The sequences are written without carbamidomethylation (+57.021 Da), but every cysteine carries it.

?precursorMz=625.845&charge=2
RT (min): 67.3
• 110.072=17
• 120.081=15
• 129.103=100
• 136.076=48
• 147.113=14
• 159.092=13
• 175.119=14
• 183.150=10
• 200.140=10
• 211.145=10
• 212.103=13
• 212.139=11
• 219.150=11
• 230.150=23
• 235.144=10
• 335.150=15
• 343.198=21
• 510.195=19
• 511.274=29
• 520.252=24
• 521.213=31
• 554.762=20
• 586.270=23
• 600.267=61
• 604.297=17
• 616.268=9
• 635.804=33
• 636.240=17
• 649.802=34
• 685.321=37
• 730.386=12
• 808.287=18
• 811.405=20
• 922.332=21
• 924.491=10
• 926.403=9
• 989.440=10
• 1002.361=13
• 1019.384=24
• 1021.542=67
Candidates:
  TKPLMAEFSVK, 90%
Mods: none | Explained intensity: 32% | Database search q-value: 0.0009 | Measured neutral mass: 1249.675 Da | Stretches of unproven order: T1-K2, M5-V10
Assigned peaks: immonium F 120.081, y1-H2O+ 129.103, y1+ 147.113, b2-H2O+ 212.139, b2+ 230.150, y9++ 511.274, y7+ 811.405, y8+ 924.491, y9+ 1021.542
Another precursor seems to contribute: ERFPSLHGDCVALPNGDDGECR, 4+, precursor 626.03. Ions: y1+ 175.119, y2+ 335.150, y4+ 521.213, y5+ 636.240, b6+ 730.386, y7+ 808.287, y8+ 922.332, y9+ 1019.384

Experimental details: The sample was obtained from Mus musculus. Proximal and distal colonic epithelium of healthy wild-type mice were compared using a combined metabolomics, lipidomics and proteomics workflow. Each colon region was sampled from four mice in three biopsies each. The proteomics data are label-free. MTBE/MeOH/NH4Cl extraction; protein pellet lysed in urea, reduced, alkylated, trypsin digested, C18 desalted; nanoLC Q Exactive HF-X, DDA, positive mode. Sample details: genotype: wild type; health: healthy. Protease used: trypsin. The instrument was Q Exactive HF-X, and the fragmentation method was HCD.